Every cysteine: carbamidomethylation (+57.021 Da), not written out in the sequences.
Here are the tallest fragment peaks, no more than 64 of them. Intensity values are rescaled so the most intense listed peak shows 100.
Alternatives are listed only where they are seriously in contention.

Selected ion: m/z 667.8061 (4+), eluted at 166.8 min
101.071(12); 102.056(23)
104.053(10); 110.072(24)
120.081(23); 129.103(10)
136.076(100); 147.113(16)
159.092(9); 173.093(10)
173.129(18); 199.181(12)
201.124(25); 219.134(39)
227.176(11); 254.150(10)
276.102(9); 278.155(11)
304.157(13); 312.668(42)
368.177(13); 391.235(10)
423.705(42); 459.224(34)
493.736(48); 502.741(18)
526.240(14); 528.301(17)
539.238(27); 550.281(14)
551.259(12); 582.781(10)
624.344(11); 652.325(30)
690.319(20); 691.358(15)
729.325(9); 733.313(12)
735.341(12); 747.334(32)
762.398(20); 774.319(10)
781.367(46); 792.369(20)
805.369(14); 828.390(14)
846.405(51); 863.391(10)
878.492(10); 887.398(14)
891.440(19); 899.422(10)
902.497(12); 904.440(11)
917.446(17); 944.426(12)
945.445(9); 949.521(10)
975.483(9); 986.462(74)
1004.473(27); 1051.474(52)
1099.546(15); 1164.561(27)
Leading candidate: MVHNGIEYGDM(+15.99)QLICEAYHLMK
Confidence: 95%
Modified residues: oxidation on M11 | Formula: C115H178N30O35S4 | Bonds covered: 15 of 21 | Measured neutral mass: 2667.195 Da | Residues whose order the peaks leave open: V2-H3, N4-G5, G9-L13
Peak assignments:
ion	m/z
y_1	147.113
y_2	278.155
y_3	391.235
y_4	528.301
y_5	691.358
y_6	762.398
y_7	891.440
y_8	1051.474
y_8²⁺	526.240
y_9	1164.561
y_9²⁺	582.781
y_21³⁺	846.405
b_3	368.177
b_5	539.238
b_6	652.325
b_7	781.367
b_8	944.426
y_1-H2O	129.103
Q immonium	101.071
E immonium	102.056
M immonium	104.053
H immonium	110.072
Y immonium	136.076

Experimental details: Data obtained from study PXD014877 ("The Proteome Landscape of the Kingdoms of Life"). Conditions of this sample: organism: Gallus gallus; fraction: high-pH fraction 7. Proteins were proteolysed with trypsin. Acquired on Q Exactive with HCD.